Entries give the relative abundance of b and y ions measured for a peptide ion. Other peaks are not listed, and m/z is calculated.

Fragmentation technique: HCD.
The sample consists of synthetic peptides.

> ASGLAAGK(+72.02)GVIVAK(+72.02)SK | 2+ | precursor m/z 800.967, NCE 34
147.113 76 y1
159.076 14 b2
216.098 39 b3
234.145 42 y2
329.182 67 b4
400.219 56 b5
434.261 42 y3
505.298 100 y4
604.366 47 y5
717.451 54 y6
728.394 10 b8
873.540 87 y8
1073.656 21 y9
1130.678 89 y10
1167.673 12 b13
1201.715 74 y11
1272.752 40 y12

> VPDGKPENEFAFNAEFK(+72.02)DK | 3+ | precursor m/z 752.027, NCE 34
147.113 45 y1
197.128 21 b2
262.140 28 y2
312.155 15 b3
369.177 4 b4
462.256 66 y3
483.730 9 b9^2
497.272 17 b5
557.264 11 b10^2
592.783 7 b11^2
609.324 82 y4
709.335 16 y11^2
723.367 22 b7
738.367 61 y5
809.404 95 y6
879.404 8 y14^2
923.447 100 y7
966.453 25 b9
971.963 8 y16^2
1029.476 8 y17^2
1054.484 9 b18^2
1070.515 91 y8
1078.003 13 y18^2
1113.521 14 b10
1141.552 60 y9
1184.558 24 b11
1288.621 20 y10
1757.802 17 y14

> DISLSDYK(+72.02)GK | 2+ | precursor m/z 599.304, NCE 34
147.113 9 y1
204.134 15 y2
229.118 56 b2
316.150 26 b3
404.250 40 y3
516.266 2 b5
567.314 39 y4
682.341 23 y5
769.373 100 y6
882.457 27 y7
969.489 100 y8

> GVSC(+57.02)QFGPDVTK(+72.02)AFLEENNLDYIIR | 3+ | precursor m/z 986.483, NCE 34
157.097 10 b2
175.119 60 y1
244.129 6 b3
288.203 36 y2
401.287 35 y3
564.350 98 y4
679.377 56 y5
736.308 15 b7
792.461 29 y6
906.504 31 y7
948.388 5 b9
1005.531 4 y16^2
1020.547 72 y8
1149.590 73 y9
1278.632 100 y10
1391.717 52 y11
1538.785 37 y12
1609.822 20 y13
1809.938 4 y14

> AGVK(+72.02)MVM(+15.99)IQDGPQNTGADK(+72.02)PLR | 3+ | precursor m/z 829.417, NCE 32
129.066 8 b2
175.119 72 y1
228.134 24 b3
288.203 8 y2
385.256 77 y3
414.732 1 y7^2
428.250 40 b4
465.256 10 y8^2
522.278 2 y9^2
559.291 43 b5
581.286 3 b10^2
585.372 34 y4
634.833 5 y11^2
658.359 20 b6
663.344 11 y12^2
700.399 25 y5
722.352 16 b13^2
771.436 21 y6
805.395 23 b7
828.457 100 y7
829.897 57 b15^2
858.408 2 b16^2
918.479 6 b8
929.505 47 y8
964.481 4 y17^2
1043.548 46 y9
1051.498 10 b19^2
1156.567 5 b21^2
1161.564 10 b10
1171.607 7 y10
1218.586 6 b11
1268.659 8 y11
1315.638 1 b12
1325.681 8 y12
1440.708 8 y13
1681.850 1 y15

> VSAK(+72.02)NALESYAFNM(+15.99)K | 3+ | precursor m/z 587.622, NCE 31
147.113 31 y1
187.108 28 b2
258.145 17 b3
286.656 9 b5^2
294.148 10 y2
322.174 21 b6^2
378.716 2 b7^2
395.184 3 y6^2
408.191 21 y3
486.753 5 b9^2
503.221 5 y8^2
555.260 49 y4
572.304 30 b5
603.804 1 b11^2
626.297 100 y5
643.341 62 b6
756.425 15 b7
789.360 22 y6
831.396 1 y14^2
876.392 35 y7
885.468 4 b8
972.500 1 b9
1005.435 6 y8
1118.519 2 y9
1189.556 2 y10

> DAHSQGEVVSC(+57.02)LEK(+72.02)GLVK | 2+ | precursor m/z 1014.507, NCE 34
147.113 38 y1
187.071 7 b2
246.181 22 y2
324.130 100 b3
359.265 26 y3
411.162 41 b4
416.287 41 y4
539.221 15 b5
596.242 13 b6
616.403 44 y5
725.285 50 b7
745.445 14 y6
824.353 38 b8
923.422 25 b9

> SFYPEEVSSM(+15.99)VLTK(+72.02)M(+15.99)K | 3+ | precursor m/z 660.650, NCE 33
147.113 58 y1
235.108 100 b2
294.148 37 y2
298.160 10 y4^2
354.702 8 y5^2
398.171 16 b3
494.264 35 y3
595.312 95 y4
708.396 77 y5
753.309 15 b6
791.889 22 y13^2
807.464 55 y6
852.377 9 b7
939.409 7 b8
954.500 12 y7
1041.532 14 y8
1128.564 32 y9
1227.632 10 y10
1356.675 11 y11
1485.718 7 y12

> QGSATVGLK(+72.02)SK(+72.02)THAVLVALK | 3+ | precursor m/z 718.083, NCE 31
147.113 58 y1
166.121 1 y3^2
186.087 30 b2
260.197 32 y2
273.119 10 b3
331.234 36 y3
344.156 8 b4
425.779 5 y8^2
430.302 13 y4
445.204 1 b5
476.303 7 y9^2
543.386 8 y5
544.273 3 b6
576.361 2 y10^2
619.877 10 y11^2
642.455 6 y6
713.492 8 y7
714.378 8 b8
719.935 21 y12^2
720.378 1 b13^2
755.897 2 b14^2
776.477 16 y13^2
804.988 100 y14^2
850.551 10 y8
854.522 35 y15^2
861.973 2 b16^2
905.046 8 y16^2
940.564 4 y17^2
951.599 16 y9
984.080 1 y18^2
1001.526 1 b10
1012.591 6 y19^2
1151.715 11 y10
1201.642 8 b11
1238.747 15 y11
1438.863 2 y12
1608.968 1 y14

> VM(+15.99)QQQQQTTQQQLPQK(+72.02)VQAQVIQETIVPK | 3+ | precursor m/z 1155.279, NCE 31
147.113 17 y1
244.166 100 y2
247.111 1 b2
343.234 21 y3
375.170 8 b3
456.318 4 y4
503.228 3 b4
557.366 12 y5
631.287 10 b5
686.408 1 y6
759.345 5 b6
814.467 8 y7
826.983 4 y14^2
887.404 15 b7
927.551 16 y8
939.538 58 y16^2
988.452 14 b8
996.080 1 y17^2
1006.497 3 b16^2
1026.619 7 y9
1089.499 10 b9
1154.678 8 y10
1217.558 6 b10
1219.608 1 b20^2
1225.715 5 y11
1269.142 2 b21^2
1345.616 4 b11
1353.774 14 y12
1389.714 1 b23^2
1452.842 8 y13
1473.675 6 b12
1586.759 8 b13
1610.835 1 b27^2
1652.958 1 y14
1811.870 1 b15
1878.069 13 y16
1991.154 1 y17